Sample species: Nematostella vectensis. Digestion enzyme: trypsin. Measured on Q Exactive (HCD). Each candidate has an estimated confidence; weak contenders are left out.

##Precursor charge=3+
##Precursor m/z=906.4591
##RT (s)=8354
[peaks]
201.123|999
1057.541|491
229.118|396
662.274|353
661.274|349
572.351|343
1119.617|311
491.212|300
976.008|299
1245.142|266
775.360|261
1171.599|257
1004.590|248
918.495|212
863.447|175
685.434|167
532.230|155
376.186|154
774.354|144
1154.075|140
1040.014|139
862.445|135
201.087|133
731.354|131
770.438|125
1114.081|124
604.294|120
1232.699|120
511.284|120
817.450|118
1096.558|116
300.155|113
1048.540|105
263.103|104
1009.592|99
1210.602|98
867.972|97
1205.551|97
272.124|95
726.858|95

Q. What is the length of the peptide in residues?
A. Length: 24 residues.

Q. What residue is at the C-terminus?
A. Arginine, i.e. R.

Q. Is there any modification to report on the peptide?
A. The answer is no.

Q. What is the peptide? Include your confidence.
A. DIFDLYDTTGSEKIDVGYLGQVLR
Conf.: 99%
Other possibilities: none close

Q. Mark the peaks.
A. 201.123: a(2); 1057.541: y(19)^2; 229.118: b(2); 572.351: y(5); 1119.617: y(10); 491.212: b(4); 976.008: y(18)^2; 1245.142: y(22)^2; 1171.599: y(21)^2; 1004.590: y(9); 918.495: y(17)^2; 685.434: y(6); 376.186: b(3); 1114.081: y(20)^2; 604.294: b(5); 1232.699: y(11); 817.450: y(15)^2; 1048.540: y(19)-H2O^2; 263.103: internal FD; 867.972: y(16)^2; 272.124: internal DVG

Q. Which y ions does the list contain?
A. y5, y6, y9, y10, y11, y15, y16, y17, y18, y19, y20, y21 and y22.

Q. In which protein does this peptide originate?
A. EF-hand domain-containing protein (NEMVEDRAFT_v1g106088, A7S688), residues 11 to 34.

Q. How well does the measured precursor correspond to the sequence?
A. Theoretical m/z = 906.4605, thus error = -1.5 ppm.

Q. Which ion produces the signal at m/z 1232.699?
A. m/z 1232.699 is due to y(11), that is, the last 11 residues (IDVGYLGQVLR), charge 1+.